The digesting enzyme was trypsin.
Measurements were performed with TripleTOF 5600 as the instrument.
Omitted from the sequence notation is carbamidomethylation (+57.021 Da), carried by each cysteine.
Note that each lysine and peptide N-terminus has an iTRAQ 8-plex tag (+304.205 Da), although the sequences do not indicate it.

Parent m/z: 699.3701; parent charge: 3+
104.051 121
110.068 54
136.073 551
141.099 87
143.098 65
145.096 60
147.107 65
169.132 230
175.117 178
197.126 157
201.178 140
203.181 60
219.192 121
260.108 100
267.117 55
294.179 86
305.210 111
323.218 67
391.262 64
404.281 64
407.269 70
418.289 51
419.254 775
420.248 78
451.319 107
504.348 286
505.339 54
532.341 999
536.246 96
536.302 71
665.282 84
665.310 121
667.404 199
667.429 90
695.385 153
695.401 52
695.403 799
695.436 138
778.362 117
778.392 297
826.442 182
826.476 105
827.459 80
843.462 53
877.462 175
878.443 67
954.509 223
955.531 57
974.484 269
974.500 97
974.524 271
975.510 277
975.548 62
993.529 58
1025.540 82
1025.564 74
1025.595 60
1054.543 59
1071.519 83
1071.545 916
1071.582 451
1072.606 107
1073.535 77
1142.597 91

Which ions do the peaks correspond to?
y1 175.117 | y4 536.246 | y5 665.282 | y6 778.362 | y7 877.462 | y8 974.500 | y9 1071.545 | y10 1142.597 | b1 419.254 | b2 532.341 | b3 695.403 | b4 826.442 | b5 954.509 | b6 1025.540 | y9-17 1054.543 | a1 391.262 | a2 504.348 | a3 667.404 | int(PV-28) 169.132 | int(PV) 197.126 | int(MQ) 260.108 | int(PPV) 294.179 | immonium M 104.051 | immonium Y 136.073 | tag ion 305.210

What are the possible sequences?
NLYMQAPPVLEEMTR
Confidence: confident, 99%
Alternative assignments: nothing close